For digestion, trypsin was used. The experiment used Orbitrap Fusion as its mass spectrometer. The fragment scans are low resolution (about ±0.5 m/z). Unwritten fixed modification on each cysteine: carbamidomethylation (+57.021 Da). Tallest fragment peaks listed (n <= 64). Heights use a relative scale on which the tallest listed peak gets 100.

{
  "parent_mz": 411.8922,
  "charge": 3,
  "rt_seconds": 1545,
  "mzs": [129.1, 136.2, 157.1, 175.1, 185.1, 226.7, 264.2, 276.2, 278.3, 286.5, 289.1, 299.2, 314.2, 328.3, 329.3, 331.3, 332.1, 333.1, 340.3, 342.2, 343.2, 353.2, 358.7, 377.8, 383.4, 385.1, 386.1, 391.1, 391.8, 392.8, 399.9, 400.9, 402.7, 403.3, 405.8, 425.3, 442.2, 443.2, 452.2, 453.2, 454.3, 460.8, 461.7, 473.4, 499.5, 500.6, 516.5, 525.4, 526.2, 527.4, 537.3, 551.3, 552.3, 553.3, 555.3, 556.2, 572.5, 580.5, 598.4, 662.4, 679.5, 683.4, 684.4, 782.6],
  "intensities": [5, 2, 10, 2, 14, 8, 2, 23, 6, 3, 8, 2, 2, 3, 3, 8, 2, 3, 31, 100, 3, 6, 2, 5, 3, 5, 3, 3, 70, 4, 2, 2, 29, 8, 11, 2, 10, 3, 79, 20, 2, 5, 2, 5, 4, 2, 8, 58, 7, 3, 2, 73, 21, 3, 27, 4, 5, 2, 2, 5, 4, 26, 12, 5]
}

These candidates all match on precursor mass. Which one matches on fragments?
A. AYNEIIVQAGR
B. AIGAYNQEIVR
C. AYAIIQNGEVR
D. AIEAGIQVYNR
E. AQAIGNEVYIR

The answer is D.

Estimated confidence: secure, 99%
Assigned peaks: 157.1 (a2 or y1-H2O); 175.1 (y1); 185.1 (b2); 226.7 (y3 2+); 276.2 (y4 2+); 289.1 (y2); 314.2 (b3); 340.3 (y5 2+); 342.2 (b7 2+); 385.1 (b4); 391.8 (b8 2+); 405.8 (prec-H2O 3+); 425.3 (y7 2+); 442.2 (b5); 443.2 (b5 M+1); 452.2 (y3); 453.2 (y3 M+1); 460.8 (y8 2+); 525.4 (y9 2+); 537.3 (b6-H2O); 551.3 (y4); 552.3 (y4 M+1); 555.3 (b6); 556.2 (b6 M+1); 683.4 (b7); 684.4 (b7 M+1); 782.6 (b8)